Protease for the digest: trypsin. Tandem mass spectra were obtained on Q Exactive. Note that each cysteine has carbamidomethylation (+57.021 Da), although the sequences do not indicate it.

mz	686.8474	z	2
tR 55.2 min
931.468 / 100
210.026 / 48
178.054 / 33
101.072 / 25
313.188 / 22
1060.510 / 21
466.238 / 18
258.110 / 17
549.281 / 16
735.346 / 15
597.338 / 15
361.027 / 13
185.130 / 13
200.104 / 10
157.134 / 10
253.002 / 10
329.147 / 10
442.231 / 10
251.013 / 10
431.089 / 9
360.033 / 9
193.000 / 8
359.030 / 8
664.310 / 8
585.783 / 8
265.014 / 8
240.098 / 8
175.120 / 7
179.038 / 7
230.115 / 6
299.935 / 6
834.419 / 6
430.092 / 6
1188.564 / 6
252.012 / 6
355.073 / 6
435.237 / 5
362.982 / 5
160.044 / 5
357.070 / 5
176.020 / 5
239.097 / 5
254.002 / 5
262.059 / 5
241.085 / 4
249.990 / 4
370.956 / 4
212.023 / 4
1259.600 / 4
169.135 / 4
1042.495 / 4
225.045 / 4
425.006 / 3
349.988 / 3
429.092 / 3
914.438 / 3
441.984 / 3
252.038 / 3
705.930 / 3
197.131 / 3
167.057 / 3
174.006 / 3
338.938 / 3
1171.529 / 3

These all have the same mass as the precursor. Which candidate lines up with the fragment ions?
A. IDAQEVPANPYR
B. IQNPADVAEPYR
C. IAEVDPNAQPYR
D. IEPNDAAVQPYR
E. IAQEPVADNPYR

Answer: E
Matched fragment ions of the b and y series: 4 for A, 3 for B, 5 for C, 3 for D and 14 for E.

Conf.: almost certain
Annotated peaks:
931.468: y8
101.072: Imm-Q
313.188: b3
1060.510: y9
466.238: y8²⁺
258.110: int QE
549.281: y4
735.346: y6
185.130: b2
200.104: int AQ
157.134: a2
329.147: int AQE
442.231: b4
664.310: y5
585.783: y10-H2O²⁺
240.098: int QE-H2O
175.120: y1
230.115: int QE-CO
834.419: y7
1188.564: y10
435.237: y3
1259.600: y11
169.135: int PV-CO
1042.495: y9-H2O
914.438: y8-NH3
197.131: int PV